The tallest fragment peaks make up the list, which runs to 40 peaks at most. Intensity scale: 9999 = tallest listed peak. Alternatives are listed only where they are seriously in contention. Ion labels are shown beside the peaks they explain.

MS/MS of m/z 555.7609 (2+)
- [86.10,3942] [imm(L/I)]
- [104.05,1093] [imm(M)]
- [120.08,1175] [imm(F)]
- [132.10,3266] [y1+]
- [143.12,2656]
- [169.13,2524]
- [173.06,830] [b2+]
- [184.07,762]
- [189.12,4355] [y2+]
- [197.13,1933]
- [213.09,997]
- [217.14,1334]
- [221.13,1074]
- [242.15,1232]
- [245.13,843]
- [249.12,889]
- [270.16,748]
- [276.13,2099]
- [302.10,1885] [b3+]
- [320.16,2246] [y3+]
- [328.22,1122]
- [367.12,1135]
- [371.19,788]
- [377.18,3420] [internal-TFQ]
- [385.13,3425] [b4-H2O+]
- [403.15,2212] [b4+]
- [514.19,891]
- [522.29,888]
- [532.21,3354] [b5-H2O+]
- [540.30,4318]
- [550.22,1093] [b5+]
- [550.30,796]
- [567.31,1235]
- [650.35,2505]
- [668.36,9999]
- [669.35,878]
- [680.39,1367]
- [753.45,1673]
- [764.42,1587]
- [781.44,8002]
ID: DGETFQLMGL (confidence 99%)
Modified residues: none | Chemical formula: C48H75N11O17S | Share of listed intensity explained: 37% | Peptide ends: one end was not made by the enzyme | Stretches of unproven order: D1-G2, Q6-L7

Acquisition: Sample species: Mus musculus. Recorded for this sample: strain: CBB6F1; material: mandible (dentary); genotype: wild type; treatment: post-mortem at 21 °C; time: 24 h post-mortem. Enzymatic digestion was performed using trypsin. Instrument for these spectra: Q Exactive.